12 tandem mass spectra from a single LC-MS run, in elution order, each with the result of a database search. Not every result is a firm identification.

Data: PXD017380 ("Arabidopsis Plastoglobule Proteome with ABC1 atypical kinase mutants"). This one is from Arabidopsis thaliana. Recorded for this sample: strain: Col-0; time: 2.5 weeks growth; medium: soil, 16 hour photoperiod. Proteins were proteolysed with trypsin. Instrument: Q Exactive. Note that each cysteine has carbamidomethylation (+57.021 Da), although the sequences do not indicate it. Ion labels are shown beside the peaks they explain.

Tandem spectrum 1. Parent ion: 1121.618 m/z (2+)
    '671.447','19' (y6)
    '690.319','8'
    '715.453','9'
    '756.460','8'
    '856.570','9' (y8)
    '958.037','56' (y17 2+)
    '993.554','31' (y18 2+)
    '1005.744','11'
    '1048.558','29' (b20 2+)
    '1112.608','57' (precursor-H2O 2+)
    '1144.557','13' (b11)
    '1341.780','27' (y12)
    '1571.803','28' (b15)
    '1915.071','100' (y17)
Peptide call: GQAAPDFTLKDQNGKPVSLKK (probable, 90%)
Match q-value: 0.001
Residues the ladder does not order: G1-A3, P5-L9, K10-D11, Q12-N13, G14-K15, P16-K20

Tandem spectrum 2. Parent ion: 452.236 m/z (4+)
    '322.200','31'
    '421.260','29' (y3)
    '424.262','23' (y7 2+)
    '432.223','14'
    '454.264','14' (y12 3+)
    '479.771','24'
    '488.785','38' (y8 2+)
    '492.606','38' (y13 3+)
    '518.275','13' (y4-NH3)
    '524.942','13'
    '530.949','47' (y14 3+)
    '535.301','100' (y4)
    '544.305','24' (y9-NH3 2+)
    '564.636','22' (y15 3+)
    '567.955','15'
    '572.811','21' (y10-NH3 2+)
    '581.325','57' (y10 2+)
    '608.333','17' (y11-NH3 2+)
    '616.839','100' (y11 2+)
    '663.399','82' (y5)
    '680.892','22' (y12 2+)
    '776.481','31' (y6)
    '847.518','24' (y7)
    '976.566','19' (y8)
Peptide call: NTDDKAGQEALKNVFR (confident, 99%)
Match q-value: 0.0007
Residues the ladder does not order: G7-Q8, V14-R16

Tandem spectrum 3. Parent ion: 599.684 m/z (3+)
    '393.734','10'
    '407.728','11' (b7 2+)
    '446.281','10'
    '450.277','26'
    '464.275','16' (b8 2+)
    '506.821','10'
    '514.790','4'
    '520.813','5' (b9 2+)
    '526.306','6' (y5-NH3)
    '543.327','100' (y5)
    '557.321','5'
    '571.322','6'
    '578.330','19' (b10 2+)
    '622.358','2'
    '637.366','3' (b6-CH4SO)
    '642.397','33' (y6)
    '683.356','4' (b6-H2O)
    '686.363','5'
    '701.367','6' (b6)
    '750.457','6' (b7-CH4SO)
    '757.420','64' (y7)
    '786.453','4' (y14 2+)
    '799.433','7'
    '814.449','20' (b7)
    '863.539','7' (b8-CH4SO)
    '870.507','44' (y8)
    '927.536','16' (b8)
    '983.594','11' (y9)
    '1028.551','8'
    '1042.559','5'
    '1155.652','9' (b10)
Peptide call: KPAM[+15.9949]KEIIIDVPLASR (probable, 90%)
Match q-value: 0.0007
Residues the ladder does not order: K1-P2, A3-E6, P12-R16

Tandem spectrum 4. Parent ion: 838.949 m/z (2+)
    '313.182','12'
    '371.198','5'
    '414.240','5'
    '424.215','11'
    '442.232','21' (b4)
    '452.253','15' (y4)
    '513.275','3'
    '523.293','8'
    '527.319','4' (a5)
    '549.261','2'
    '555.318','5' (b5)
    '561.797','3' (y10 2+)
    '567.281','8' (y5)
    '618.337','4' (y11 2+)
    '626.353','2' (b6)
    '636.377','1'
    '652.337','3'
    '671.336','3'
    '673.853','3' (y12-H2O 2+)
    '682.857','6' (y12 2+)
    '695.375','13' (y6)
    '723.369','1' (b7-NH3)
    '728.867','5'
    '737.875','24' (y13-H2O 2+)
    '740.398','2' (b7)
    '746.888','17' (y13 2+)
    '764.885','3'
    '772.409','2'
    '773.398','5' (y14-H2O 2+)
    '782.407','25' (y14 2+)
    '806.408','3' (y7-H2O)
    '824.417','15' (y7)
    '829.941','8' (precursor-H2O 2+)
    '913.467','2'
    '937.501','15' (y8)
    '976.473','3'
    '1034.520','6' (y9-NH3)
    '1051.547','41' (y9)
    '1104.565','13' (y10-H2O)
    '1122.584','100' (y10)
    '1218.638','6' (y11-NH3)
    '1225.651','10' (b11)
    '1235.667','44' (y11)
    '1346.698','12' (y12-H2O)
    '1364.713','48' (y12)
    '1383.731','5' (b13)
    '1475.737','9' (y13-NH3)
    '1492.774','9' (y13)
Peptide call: IAQEIANLEKDTGFK (confident, 99%)
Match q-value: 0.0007
Residues the ladder does not order: T12-G13, F14-K15

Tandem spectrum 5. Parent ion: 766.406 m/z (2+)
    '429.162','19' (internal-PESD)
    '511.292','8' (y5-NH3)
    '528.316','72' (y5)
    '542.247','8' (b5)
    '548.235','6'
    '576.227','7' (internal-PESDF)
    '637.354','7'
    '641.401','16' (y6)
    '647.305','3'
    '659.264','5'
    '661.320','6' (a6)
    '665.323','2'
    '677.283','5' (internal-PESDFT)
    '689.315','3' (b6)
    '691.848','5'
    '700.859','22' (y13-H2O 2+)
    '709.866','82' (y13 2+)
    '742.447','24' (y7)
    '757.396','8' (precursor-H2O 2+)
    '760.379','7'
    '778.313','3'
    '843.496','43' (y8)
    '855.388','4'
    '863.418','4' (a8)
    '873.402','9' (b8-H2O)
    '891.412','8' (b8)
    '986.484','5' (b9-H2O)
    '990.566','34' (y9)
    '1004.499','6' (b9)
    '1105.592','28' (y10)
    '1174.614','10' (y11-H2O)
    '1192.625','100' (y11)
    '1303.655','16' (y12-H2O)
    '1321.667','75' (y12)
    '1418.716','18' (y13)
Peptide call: LPESDFTTLPNGLK (confident, 99%)
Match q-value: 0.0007
Residues the ladder does not order: P10-K14

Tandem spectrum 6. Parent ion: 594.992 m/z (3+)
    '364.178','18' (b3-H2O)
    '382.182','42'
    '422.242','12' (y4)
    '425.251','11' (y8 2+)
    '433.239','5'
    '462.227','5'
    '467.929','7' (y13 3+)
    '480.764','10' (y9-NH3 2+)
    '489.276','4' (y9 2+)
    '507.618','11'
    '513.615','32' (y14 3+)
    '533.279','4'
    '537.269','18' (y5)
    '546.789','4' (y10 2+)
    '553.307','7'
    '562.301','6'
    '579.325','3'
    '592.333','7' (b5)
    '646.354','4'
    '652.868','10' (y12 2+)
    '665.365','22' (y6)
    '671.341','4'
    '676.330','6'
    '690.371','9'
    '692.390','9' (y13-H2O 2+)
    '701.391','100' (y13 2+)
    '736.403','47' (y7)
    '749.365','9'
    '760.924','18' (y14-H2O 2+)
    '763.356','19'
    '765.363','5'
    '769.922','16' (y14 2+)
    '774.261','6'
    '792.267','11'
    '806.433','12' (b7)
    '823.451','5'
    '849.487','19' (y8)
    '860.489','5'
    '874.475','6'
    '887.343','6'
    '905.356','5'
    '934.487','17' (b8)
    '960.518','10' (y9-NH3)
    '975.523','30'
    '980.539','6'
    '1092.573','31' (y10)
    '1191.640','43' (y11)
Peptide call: MIHPIVDQLAKDFAGK (confident, 99%)
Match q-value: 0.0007
Residues the ladder does not order: M1-I2, F13-K16

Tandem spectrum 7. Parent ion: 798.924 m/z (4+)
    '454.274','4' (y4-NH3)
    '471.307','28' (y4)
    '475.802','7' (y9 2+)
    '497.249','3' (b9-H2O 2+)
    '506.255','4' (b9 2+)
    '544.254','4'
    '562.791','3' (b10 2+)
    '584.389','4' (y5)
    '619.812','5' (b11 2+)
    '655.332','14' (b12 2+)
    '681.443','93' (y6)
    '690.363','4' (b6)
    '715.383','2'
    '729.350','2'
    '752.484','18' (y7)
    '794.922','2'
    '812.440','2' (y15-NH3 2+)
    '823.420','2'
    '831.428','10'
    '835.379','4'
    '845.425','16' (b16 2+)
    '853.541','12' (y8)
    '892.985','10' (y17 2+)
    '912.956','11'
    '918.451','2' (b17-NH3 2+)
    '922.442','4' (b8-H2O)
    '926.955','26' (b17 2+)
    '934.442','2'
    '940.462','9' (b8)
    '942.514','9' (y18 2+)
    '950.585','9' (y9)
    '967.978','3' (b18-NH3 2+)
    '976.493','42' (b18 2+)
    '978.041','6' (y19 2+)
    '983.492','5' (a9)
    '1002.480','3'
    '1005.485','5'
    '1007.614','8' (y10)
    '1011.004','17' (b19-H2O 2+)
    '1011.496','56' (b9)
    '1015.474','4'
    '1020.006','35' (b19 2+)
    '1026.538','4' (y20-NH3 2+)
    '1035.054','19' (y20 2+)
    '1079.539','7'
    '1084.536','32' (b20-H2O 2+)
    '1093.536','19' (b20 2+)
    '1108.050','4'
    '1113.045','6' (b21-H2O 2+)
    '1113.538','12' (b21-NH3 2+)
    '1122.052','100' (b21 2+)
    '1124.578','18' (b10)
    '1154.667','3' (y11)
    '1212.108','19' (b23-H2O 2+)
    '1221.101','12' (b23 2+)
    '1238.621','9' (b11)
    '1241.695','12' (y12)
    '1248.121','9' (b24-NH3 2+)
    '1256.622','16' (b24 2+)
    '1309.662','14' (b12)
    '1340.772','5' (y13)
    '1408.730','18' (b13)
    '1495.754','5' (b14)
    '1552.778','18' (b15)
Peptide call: ASFRDIYSALNAVSGHYVSFGPTAPIPAKR (confident, 99%)
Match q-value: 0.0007
Residues the ladder does not order: A1-I6, Y7-S8, P27-R30

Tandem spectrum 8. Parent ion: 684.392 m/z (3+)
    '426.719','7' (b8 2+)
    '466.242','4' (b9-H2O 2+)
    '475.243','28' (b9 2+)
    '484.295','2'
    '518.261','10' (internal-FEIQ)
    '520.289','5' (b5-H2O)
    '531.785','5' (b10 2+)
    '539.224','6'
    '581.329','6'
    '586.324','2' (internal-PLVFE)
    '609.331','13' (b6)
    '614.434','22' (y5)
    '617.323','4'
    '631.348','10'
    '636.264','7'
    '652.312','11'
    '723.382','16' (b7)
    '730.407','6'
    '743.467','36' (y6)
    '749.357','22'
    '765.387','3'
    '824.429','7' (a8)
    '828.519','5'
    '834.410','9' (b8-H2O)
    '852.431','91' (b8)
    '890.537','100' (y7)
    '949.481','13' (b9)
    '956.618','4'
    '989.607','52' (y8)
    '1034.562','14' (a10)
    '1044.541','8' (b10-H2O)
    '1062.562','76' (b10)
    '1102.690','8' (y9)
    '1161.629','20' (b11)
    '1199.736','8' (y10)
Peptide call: SLLSHANEPLVFEIQLLK (probable, 90%)
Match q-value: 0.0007
Residues the ladder does not order: S1-A6, I14-K18

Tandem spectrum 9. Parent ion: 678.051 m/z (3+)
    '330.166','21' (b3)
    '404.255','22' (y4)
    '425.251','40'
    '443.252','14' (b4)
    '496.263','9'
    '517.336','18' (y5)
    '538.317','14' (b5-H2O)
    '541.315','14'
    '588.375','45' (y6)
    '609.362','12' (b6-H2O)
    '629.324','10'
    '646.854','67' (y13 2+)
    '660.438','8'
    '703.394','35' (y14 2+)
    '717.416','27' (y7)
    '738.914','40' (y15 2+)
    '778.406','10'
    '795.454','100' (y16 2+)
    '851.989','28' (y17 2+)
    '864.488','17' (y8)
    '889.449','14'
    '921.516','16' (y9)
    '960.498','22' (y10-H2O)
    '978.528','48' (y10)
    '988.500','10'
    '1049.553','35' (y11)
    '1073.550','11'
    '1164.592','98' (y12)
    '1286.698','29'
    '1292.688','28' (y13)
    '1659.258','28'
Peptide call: ESLLLALKDAGGFEALVTGK (confident, 99%)
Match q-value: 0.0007
Residues the ladder does not order: E1-L3, V17-K20

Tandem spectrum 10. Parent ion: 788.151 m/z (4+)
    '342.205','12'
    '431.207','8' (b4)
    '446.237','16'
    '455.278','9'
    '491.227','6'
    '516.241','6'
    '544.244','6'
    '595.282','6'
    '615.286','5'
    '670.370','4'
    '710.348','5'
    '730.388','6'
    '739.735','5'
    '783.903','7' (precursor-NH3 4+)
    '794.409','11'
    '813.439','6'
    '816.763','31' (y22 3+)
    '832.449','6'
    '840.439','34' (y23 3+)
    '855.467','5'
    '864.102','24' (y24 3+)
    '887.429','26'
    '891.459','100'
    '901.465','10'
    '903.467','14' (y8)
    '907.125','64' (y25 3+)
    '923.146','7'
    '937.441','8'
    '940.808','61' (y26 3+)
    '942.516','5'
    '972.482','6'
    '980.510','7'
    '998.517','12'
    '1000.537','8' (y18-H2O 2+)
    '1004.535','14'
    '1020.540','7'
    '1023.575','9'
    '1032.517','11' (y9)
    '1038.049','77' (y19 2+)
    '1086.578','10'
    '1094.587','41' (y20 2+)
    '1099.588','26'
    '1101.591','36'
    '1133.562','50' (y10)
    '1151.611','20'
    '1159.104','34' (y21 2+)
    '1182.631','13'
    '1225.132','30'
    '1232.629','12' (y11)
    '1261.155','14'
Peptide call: TDITEAAMELGSEKLSQLVTEAYKDAHAK (probable, 90%)
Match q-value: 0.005
Residues the ladder does not order: T1-I3, G11-L18, A22-K29

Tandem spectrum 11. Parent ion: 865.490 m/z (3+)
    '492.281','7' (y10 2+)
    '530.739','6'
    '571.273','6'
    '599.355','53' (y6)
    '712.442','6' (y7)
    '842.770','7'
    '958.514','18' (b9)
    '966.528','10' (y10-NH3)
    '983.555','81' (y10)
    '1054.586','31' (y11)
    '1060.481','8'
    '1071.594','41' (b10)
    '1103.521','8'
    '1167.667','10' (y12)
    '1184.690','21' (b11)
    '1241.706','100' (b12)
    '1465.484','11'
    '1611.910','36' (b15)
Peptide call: RDLNVVGFGLIGWLAPSSIPAINGK (probable, 90%)
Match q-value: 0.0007
Residues the ladder does not order: R1-G9, P16-S18, P20-K25

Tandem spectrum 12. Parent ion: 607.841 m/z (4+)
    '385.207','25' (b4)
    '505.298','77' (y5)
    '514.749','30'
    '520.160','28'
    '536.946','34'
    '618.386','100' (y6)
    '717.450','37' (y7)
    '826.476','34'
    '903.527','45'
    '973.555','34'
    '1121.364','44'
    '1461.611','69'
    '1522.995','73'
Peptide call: ALAEVINERIESTVGEVLSTIGK (possible, 60%)